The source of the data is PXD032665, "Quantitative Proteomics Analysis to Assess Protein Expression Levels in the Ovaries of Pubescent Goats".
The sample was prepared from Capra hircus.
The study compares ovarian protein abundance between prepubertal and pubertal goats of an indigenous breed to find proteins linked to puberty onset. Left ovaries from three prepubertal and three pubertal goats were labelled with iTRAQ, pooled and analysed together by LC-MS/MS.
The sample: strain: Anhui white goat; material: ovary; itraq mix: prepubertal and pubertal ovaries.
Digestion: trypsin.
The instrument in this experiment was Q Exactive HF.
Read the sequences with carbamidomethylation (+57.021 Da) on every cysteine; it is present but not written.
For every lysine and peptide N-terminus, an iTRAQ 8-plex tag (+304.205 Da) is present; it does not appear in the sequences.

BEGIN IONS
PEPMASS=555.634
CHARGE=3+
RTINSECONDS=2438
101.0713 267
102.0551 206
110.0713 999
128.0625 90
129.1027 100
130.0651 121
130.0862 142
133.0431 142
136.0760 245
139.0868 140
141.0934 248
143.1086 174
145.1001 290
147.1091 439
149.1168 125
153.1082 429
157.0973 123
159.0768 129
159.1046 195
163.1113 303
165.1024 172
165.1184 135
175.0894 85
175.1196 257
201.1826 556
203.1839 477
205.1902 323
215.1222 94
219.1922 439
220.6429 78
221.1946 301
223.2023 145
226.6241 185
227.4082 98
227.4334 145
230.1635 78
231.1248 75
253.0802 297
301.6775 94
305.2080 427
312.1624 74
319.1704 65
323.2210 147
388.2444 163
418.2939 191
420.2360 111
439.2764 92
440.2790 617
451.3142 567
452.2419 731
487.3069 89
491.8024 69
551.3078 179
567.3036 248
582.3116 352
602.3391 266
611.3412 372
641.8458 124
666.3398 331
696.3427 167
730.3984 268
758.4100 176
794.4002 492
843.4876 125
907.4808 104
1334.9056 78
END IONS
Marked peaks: y1 451.3142; y2 611.3412; y3 758.4100; b1 452.2419; b2 551.3078; b3 666.3398; b4 794.4002; b5 907.4808; b3-CH4SO 602.3391; b4-CH4SO 730.3984; imm Q 101.0713; imm C(cam) 133.0431; intact tag 305.2080
Putative peptide: M[Oxidation]VDQLFCK
Certainty: 99%
Elemental formula: C59[13C]14H121N17[15N]2O20S2 | Monoisotopic mass: 1663.8887 Da | Matched intensity: 28% | Cleavages seen: 7 of 7 | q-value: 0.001 | Residues the ladder does not order: none